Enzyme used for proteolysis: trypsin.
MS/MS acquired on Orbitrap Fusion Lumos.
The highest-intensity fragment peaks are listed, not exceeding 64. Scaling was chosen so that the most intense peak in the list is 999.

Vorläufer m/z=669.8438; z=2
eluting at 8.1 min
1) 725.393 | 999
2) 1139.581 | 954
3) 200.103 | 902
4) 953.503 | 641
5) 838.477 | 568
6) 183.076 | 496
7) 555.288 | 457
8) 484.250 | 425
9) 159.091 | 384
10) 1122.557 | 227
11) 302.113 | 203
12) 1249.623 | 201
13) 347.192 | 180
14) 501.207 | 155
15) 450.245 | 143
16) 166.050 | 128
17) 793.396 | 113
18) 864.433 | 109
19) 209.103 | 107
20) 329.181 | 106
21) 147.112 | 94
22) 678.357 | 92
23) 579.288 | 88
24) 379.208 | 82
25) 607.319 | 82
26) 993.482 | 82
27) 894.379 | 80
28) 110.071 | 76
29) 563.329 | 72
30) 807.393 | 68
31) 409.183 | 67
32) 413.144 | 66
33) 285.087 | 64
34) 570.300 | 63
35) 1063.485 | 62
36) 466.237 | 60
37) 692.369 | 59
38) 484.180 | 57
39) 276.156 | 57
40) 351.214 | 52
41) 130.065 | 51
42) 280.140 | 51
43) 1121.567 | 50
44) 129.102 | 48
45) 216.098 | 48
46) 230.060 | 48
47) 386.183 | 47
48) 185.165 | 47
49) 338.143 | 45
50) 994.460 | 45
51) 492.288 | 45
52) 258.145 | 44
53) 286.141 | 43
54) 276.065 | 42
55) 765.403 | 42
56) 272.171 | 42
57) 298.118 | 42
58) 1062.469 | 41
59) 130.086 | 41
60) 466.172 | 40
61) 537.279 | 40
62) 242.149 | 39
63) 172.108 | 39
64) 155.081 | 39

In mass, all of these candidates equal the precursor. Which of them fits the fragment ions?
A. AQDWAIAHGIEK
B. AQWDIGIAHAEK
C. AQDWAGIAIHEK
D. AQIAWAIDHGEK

B, that is, AQWDIGIAHAEK.

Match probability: 99%
Peak assignments: 147.112 (y1); 276.156 (y2); 347.192 (y3); 484.250 (y4); 555.288 (y5); 725.393 (y7); 838.477 (y8); 953.503 (y9); 1139.581 (y10); 570.300 (y10^2); 200.103 (b2); 386.183 (b3); 501.207 (b4); 129.102 (y1-H2O); 130.086 (y1-NH3); 258.145 (y2-H2O); 329.181 (y3-H2O); 466.237 (y4-H2O); 537.279 (y5-H2O); 1121.567 (y10-H2O); 1122.557 (y10-NH3); 1249.623 (y11-H2O); 183.076 (b2-NH3); 484.180 (b4-NH3); 172.108 (a2); 209.103 (internal AH); 242.149 (internal GIA); 280.140 (internal AHA); 286.141 (internal DIG); 302.113 (internal WD); 338.143 (internal HAE); 379.208 (internal GIAH); 409.183 (internal AHAE); 110.071 (immonium H); 159.091 (immonium W)